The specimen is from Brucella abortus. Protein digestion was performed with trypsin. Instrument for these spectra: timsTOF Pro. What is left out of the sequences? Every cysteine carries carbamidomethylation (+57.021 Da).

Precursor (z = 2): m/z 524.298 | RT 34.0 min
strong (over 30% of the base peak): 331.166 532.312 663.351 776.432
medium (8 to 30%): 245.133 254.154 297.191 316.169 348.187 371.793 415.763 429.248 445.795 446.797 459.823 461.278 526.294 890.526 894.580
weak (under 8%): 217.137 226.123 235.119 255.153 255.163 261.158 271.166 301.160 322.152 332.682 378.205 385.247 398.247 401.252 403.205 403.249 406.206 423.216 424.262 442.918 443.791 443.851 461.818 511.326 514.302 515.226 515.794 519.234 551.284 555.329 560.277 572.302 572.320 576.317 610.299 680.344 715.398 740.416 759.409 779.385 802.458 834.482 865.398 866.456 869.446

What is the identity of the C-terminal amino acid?
K (lysine).

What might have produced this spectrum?
GTILMAISNK
ID confidence: very strong, 99%
Lower-ranked matches: nothing close

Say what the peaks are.
y2 +NK at 261.158, y3 +S at 348.187, y4 +I at 461.278, y5 +A at 532.312, y6 +M at 663.351, y7 +L at 776.432, b4 at 385.247, y3-NH3 at 331.166, y5-H2O at 514.302, y7-NH3 at 759.409, b3-H2O at 254.154, precursor-NH3^2 at 515.794, int LM-CO at 217.137, int LM at 245.133, int LMA at 316.169, int MAIS at 403.205

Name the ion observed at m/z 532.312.
m/z 532.312 = y5; the last 5 residues (AISNK), charge 1+.

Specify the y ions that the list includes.
y2, y3, y4, y5, y6 and y7.